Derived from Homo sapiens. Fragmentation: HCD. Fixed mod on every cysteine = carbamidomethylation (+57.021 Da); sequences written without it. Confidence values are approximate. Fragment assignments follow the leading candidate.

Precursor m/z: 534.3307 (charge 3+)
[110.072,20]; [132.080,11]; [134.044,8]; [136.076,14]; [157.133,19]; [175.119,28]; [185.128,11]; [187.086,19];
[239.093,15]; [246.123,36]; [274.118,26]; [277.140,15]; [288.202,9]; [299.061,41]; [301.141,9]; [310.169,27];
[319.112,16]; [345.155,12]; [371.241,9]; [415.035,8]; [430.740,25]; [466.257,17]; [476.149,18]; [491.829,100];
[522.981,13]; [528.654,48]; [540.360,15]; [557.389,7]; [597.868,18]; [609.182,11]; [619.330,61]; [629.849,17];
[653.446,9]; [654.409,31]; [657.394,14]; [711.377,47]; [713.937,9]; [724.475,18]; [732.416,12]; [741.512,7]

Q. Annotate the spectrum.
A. 288.202: y2 +RI, 557.389: y4 +LR, 741.512: y6 +AI, 491.829: y8++ +LQ, 597.868: y10++ +PD, 654.409: y11++ +L, 619.330: b5, 310.169: b5++, 732.416: b6 +L, 430.740: b7++ +Q, 466.257: b8++ +A, 657.394: b11++ +ILR, 540.360: y4-NH3, 653.446: y5-NH3, 724.475: y6-NH3, 277.140: b2-NH3, 528.654: p-NH3+++, 157.133: AI-CO internal, 185.128: AI internal, 110.072: immonium H

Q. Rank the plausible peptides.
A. HRLPDLQAILRRI
Match probability: 99%

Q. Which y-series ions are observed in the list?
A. y2, y4, y6, y8, y10 and y11.

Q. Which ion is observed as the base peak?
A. The peak at m/z 491.829 is y8++: the last 8 residues (LQAILRRI), charge 2+.